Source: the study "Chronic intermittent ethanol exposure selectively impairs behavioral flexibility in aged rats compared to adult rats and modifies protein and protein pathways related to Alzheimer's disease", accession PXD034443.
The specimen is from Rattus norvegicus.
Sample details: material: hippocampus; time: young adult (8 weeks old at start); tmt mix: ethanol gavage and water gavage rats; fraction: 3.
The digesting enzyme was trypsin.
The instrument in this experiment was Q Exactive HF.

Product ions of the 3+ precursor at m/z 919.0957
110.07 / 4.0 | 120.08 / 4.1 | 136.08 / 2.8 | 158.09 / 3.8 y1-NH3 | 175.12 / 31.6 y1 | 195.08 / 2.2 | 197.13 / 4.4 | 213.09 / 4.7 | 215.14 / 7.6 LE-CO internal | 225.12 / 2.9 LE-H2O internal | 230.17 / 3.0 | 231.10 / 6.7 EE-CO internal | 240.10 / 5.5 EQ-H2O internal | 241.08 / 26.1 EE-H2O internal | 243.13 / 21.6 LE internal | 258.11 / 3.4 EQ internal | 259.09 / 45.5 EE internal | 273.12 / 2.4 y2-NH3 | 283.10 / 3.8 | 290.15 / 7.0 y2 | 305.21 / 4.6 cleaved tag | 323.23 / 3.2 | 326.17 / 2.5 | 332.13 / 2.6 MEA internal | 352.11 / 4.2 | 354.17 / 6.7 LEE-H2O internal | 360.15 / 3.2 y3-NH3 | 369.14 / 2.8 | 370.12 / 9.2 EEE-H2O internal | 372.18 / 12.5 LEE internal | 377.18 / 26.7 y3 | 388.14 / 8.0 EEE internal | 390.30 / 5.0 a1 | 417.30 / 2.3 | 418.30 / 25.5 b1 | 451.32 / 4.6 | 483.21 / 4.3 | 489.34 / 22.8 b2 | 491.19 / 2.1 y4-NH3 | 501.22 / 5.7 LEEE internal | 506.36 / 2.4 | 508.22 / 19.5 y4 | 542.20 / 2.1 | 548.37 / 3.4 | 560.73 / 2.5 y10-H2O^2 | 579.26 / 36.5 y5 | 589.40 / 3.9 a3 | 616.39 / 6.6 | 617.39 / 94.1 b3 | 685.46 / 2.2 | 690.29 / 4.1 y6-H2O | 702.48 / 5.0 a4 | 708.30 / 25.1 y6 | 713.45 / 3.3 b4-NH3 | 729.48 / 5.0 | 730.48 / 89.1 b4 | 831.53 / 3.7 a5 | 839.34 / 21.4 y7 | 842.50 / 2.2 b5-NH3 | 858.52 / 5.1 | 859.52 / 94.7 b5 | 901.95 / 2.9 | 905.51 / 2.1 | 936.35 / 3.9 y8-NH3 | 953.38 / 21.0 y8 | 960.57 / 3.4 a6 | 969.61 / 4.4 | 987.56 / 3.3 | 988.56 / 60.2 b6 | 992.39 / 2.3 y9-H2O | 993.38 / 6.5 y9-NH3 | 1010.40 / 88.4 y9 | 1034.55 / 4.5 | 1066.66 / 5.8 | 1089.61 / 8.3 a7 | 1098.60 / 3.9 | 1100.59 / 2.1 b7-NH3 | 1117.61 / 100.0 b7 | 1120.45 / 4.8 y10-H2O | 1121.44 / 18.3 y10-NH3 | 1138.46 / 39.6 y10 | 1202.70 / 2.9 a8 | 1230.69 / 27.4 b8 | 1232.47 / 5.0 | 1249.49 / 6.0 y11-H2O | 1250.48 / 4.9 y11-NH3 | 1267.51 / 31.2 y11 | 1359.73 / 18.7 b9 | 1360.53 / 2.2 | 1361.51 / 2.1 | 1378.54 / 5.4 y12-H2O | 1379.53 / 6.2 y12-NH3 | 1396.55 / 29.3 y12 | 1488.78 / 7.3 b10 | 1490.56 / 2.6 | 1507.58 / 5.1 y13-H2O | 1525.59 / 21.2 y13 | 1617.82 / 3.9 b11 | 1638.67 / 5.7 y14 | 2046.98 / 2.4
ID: [TMTpro]-IAQLEEELEEEQGNMEAMSDR (99%)
Molecular formula: C106[13C]7H184N28[15N]2O45S2 | Calculated monoisotopic mass: 2754.2649 Da | Precursor mass error: +0.1 ppm | Matched intensity: 91% | Backbone bonds with an ion: 20 of 20 | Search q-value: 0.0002 | Source protein: Myosin-11 (Fragments) (Myh11, Q63862) | Protein positions: 1093-1113 | Taxon: Rattus norvegicus | Precursor neutral mass: 2754.265 Da